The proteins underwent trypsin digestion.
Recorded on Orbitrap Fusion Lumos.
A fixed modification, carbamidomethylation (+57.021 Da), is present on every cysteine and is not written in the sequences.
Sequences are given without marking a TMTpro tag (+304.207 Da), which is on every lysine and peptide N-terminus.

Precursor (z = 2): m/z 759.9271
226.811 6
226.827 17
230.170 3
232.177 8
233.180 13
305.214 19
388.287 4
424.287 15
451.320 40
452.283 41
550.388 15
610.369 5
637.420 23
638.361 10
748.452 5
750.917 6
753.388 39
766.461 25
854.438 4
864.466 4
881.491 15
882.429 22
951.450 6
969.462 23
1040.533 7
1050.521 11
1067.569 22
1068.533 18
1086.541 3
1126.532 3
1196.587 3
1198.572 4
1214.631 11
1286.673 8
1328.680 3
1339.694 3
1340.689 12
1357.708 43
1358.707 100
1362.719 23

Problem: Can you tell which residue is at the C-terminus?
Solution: Residue: lysine (K).

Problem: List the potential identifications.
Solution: FWDESVK [very high]

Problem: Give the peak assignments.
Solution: 451.320: y1 +K, 550.388: y2 +V, 637.420: y3 +S, 766.461: y4 +E, 881.491: y5 +D, 1067.569: y6 +W, 452.283: b1 +F, 638.361: b2 +W, 753.388: b3 +D, 882.429: b4 +E, 969.462: b5 +S, 1068.533: b6 +V, 748.452: y4-H2O, 864.466: y5-NH3, 951.450: b5-H2O, 1050.521: b6-H2O, 424.287: a1, 610.369: a2, 854.438: a4, 1040.533: a6, 750.917: parent-H2O(2+), 305.214: intact tag

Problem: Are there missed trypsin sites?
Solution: None.

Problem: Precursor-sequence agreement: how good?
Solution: The calculated value is m/z 759.9260, and the resulting error is +1.4 ppm.